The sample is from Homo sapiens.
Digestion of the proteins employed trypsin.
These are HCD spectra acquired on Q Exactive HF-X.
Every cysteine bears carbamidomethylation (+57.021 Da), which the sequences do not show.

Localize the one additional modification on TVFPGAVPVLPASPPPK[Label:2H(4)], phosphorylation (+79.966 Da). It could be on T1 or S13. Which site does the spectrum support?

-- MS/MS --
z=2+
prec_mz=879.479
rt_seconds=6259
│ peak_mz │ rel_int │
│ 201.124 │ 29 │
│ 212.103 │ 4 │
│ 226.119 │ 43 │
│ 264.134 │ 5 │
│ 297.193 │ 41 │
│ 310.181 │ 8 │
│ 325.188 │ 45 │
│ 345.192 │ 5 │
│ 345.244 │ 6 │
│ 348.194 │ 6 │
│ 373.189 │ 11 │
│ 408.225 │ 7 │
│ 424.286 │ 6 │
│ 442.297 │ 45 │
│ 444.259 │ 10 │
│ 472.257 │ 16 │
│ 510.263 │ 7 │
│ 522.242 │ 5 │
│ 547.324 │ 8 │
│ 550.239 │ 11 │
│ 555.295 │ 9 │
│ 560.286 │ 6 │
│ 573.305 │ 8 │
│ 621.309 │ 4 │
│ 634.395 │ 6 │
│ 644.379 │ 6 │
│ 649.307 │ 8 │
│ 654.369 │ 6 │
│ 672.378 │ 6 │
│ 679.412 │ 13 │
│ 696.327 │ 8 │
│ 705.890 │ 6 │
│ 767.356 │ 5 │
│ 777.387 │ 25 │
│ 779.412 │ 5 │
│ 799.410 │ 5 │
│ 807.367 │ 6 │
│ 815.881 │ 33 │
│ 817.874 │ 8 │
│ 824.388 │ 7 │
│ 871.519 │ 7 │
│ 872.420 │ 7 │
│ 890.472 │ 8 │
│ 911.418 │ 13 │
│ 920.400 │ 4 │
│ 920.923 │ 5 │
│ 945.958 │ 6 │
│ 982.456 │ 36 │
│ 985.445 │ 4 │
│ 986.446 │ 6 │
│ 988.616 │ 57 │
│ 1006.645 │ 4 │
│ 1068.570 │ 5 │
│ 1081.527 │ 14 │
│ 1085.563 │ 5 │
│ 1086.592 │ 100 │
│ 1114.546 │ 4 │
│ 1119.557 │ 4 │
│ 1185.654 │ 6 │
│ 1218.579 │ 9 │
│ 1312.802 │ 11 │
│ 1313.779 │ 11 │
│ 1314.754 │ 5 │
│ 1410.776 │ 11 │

Answer: S13 (TVFPGAVPVLPAS[Phospho]PPPK[Label:2H(4)]). The ion evidence from b2 at 201.124, y7 at 777.387 and y10 at 1086.592 matches a modified S13 and not a modification on T1.

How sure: 99%
Fragment matches: 201.124 b2 | 226.119 internal-PGA | 325.188 internal-PGAV | 345.244 y3 | 348.194 b3 | 373.189 internal-FPGA | 424.286 y4-18 | 442.297 y4 | 555.295 b6-18 | 573.305 b6 | 644.379 a7 | 654.369 b7-18 | 672.378 b7 | 679.412 y7-98 | 705.890 y14^2+ | 777.387 y7 | 890.472 y8 | 988.616 y10-98 | 1086.592 y10 | 1185.654 y11 | 1312.802 y14-98 | 1410.776 y14